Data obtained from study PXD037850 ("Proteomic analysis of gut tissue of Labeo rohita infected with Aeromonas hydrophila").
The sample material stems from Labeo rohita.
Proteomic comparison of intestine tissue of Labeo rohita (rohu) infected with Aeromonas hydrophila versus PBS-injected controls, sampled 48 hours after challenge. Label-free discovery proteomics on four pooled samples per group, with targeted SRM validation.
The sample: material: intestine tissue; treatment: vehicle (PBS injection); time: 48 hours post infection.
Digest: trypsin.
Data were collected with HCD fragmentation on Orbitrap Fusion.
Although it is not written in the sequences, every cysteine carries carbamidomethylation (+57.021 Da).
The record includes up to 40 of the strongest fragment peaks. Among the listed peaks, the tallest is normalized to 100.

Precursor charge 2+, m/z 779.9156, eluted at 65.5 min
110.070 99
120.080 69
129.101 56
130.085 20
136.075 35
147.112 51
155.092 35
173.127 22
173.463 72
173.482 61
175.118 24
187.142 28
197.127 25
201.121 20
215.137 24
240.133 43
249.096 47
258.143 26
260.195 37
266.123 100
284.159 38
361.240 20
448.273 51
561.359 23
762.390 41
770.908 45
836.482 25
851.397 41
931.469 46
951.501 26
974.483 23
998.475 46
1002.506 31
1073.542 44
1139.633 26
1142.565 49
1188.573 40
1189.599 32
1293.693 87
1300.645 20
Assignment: HQTQIDQFISTLK (almost certain)
PTMs: none; Theoretical neutral mass: 1557.8151 Da; Error: +1.0 ppm; Intensity explained: 56%; Bond coverage: 9 of 12; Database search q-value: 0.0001; From protein: Reticulon (ROHU_013432, A0A498L7M8); Protein's organism: Labeo rohita; Residues the ladder does not order: H1-Q2, T3-I5
Interpreted peaks: b2+ 266.123; immonium H 110.070; y11+ 1293.693; immonium F 120.080; y1-H2O+ 129.101; y1+ 147.112; y4+ 448.273; b2-NH3+ 249.096; p-H2O++ 770.908; b7+ 851.397; y2+ 260.195; int(TL-CO) 187.142; y8+ 951.501; y7+ 836.482; int(TL-H2O) 197.127; int(TL) 215.137; y5+ 561.359; int(IS-CO) 173.127; y1-NH3+ 130.085; y3+ 361.240; int(IS) 201.121